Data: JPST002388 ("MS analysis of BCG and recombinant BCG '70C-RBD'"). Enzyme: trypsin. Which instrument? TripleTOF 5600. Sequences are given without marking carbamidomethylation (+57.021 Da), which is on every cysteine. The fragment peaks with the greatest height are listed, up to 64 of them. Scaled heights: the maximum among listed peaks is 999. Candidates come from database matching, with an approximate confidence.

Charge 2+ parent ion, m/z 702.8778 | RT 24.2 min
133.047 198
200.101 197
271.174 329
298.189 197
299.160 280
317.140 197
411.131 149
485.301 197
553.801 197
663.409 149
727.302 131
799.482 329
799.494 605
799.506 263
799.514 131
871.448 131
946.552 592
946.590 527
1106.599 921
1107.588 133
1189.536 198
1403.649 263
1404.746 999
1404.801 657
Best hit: AAGVCFPDLLLTK
Probability: 90%
Formula: C64H105N15O18S; Monoisotopic mass: 1403.7483 Da; Precursor error: -5.1 ppm; Intensity explained: 32%; Backbone bonds with an ion: 4 of 12
Fragment ions: 200.101 b3, 553.801 y9^2+, 799.494 y7, 946.552 y8, 1106.599 y9